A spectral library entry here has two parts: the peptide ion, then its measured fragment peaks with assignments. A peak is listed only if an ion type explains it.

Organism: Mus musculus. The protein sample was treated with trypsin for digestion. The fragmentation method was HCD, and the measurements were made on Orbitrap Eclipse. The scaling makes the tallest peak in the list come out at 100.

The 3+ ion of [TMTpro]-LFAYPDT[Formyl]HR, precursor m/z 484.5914
110.071: 14 H immonium, 120.081: 31 F immonium
136.076: 100 Y immonium, 158.092: 6 y1-NH3
175.119: 35 y1, 213.087: 4 int(PD)
305.215: 16 cleaved tag, 312.178: 4 y2
327.154: 19 y5^2, 390.304: 18 a1
418.299: 63 b1, 423.210: 11 y3-H2O
441.221: 19 y3, 537.372: 10 a2
556.247: 29 y4, 565.367: 84 b2
608.409: 11 a3, 636.274: 7 y5-NH3
636.404: 65 b3, 653.300: 69 y5
816.363: 5 y6
Confidence in the match: very likely

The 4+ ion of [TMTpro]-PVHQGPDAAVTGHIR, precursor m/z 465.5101
110.071: 63 H immonium, 175.119: 25 y1
195.088: 15 int(GH), 213.087: 7 int(PD)
213.134: 13 y3^2, 223.155: 5 int(HI-CO)
241.645: 8 y4^2, 251.150: 6 int(HI)
266.125: 5 int(HQ), 270.108: 8 int(GPD)
284.124: 6 int(PDA), 288.203: 16 y2
292.169: 9 y5^2, 296.135: 18 int(TGH)
305.214: 37 cleaved tag, 308.172: 5 int(GHI)
319.701: 15 b3^2, 383.730: 29 b4^2
408.235: 7 y3-NH3, 409.219: 5 int(TGHI)
412.241: 33 b5^2, 425.262: 11 y3
473.340: 24 a2, 482.283: 40 y4
501.335: 60 b2, 509.767: 14 b7-NH3^2
518.280: 100 b7^2, 553.799: 45 b8^2
566.305: 7 y5-NH3, 583.331: 75 y5
589.317: 17 b9^2, 610.399: 14 a3
638.394: 31 b3, 682.399: 21 y6
753.436: 11 y7, 766.453: 8 b4
824.474: 9 y8
Confidence in the match: near certain

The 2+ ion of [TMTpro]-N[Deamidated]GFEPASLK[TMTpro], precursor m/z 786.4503
120.081: 7 F immonium, 256.129: 6 int(PAS)
305.214: 47 cleaved tag, 420.241: 100 b1
451.320: 69 y1, 477.262: 7 b2
564.403: 13 y2, 596.336: 13 a3
624.330: 13 b3, 651.435: 14 y3
722.470: 6 y4, 725.379: 17 a4
753.373: 43 b4, 819.526: 50 y5
921.463: 8 b6, 990.486: 7 b7-H2O
1008.495: 9 b7, 1121.577: 7 b8
1152.659: 25 y8
Confidence in the match: near certain